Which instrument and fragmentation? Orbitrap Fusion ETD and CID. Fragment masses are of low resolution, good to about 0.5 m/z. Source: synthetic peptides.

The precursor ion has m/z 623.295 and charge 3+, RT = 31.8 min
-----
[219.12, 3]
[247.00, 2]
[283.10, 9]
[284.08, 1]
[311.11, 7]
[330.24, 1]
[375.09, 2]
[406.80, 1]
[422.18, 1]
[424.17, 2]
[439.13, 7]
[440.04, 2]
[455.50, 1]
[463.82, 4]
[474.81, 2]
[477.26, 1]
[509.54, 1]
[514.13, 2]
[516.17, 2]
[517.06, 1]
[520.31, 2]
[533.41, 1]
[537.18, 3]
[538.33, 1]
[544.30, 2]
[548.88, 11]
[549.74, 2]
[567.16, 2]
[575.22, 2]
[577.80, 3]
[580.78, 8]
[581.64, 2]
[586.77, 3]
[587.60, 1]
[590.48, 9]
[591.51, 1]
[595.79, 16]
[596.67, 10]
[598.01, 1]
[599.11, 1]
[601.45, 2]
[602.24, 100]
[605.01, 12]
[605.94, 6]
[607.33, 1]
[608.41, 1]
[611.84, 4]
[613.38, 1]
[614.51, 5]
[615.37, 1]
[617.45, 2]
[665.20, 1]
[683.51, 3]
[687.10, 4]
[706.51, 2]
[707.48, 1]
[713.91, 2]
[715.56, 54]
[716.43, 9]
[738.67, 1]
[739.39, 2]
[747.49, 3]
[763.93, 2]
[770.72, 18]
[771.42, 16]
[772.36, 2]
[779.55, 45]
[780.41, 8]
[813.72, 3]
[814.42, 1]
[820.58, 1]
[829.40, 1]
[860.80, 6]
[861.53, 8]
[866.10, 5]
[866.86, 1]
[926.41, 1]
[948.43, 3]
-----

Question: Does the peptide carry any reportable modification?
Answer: Yes, the peptide is modified: oxidation on M1 and oxidation on M10.

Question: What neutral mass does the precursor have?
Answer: 1866.863 Da, from (m/z − 1.00728) × 3.

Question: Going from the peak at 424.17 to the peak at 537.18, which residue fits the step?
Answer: The interval measures 113.01 and matches leucine or isoleucine (L/I), residue mass 113.08.

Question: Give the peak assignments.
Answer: y4 at 424.17, y5 at 537.18, y8²⁺ at 463.82, y10²⁺ at 548.88, y12²⁺ at 687.10, y13²⁺ at 715.56, y14²⁺ at 779.55, b2 at 311.11, b3 at 439.13, b10²⁺ at 602.24, a2 at 283.10, y14-H2O²⁺ or y14-NH3²⁺ at 770.72, parent-H2O³⁺ at 617.45, b3 isotope at 440.04, y5 isotope at 538.33

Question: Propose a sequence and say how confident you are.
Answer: M(ox)YQGEFGLNM(ox)KLGYGK (99%)

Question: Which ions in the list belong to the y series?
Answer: y4, y5, y8, y10, y12, y13 and y14.